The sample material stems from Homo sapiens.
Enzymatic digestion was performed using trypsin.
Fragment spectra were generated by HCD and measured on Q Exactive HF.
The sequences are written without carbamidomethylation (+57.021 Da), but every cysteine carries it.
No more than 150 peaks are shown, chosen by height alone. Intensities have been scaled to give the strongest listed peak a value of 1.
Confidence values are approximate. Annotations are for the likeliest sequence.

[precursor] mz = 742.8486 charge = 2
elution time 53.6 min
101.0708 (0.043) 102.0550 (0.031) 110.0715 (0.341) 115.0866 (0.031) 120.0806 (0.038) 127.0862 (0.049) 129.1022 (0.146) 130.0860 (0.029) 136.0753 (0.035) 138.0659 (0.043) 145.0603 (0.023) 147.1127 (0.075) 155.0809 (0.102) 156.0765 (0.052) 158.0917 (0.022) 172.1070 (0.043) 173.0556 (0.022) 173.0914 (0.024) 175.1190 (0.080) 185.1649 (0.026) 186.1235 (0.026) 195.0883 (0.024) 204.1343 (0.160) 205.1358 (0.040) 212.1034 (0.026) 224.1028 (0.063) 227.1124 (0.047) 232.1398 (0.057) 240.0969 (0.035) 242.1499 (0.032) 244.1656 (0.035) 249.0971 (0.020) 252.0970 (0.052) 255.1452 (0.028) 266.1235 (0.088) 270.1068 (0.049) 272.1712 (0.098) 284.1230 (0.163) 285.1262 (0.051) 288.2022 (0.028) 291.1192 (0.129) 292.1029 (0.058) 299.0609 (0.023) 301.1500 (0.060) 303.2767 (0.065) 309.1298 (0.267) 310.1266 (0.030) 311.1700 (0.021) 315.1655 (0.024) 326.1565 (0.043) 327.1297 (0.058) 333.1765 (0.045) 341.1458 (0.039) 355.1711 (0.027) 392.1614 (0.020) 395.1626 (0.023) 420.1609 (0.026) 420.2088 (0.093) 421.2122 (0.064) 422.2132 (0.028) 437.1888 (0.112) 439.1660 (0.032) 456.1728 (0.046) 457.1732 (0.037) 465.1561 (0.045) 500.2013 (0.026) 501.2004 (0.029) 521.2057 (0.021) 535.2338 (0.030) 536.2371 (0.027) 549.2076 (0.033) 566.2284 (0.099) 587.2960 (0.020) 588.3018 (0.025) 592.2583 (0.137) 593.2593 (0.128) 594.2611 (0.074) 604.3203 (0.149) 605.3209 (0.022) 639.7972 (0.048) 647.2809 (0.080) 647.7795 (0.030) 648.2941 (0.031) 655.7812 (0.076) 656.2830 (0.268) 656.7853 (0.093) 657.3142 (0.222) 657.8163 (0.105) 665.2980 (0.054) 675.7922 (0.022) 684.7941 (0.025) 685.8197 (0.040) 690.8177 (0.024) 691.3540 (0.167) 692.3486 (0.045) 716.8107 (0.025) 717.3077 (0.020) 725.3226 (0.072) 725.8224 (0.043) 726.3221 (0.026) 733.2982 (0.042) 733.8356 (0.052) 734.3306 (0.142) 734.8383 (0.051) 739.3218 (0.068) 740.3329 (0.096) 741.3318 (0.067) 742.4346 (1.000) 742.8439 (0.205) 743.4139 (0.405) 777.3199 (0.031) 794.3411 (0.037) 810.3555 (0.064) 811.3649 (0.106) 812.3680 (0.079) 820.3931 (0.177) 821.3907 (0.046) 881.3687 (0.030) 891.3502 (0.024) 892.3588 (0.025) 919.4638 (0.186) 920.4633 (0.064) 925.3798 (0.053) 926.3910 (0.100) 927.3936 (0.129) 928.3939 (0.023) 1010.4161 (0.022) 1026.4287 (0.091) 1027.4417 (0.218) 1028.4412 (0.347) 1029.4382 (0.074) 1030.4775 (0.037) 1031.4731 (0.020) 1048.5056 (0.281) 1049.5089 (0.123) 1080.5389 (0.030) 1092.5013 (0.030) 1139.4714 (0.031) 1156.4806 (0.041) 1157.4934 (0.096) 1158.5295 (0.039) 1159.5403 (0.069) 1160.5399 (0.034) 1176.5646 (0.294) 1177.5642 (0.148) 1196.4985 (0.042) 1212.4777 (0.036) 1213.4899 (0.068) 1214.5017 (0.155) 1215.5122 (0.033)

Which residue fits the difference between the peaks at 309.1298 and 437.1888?
Measured gap 128.0590 versus residue mass 128.0586: a match to glutamine (Q).

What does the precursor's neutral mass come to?
It comes to 1483.683 Da, via (m/z − 1.00728) × 2.

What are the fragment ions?
ion	m/z
imm(Q)	101.0708
imm(E)	102.0550
imm(H)	110.0715
imm(F)	120.0806
y1-NH3	158.0917
y1	175.1190
int(GH)	195.0883
y2	232.1398
int(HQ)	266.1235
b3-H2O	291.1192
b3-NH3	292.1029
b3	309.1298
b4-NH3	420.1609
b4	437.1888
b5-NH3	549.2076
b5	566.2284
y5-NH3	587.2960
y5	604.3203
y5 iso1	605.3209
b6-H2O	647.2809
b12^2+	655.7812
y11^2+	657.3142
y11^2+ iso1	657.8163
b6	665.2980
y12^2+	685.8197
y6	691.3540
p-H2O^2+	733.8356
p-NH3^2+	734.3306
p-NH3^2+ iso1	734.8383
p^2+	742.8439
b7-NH3	777.3199
b7	794.3411
y7	820.3931
y7 iso1	821.3907
b8	881.3687
y8	919.4638
y8 iso1	920.4633
y9	1048.5056
y9 iso1	1049.5089
y10-NH3	1159.5403
y10-NH3 iso1	1160.5399
y10	1176.5646
y10 iso1	1177.5642

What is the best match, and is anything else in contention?
NGHQEVESPFQGR (99%)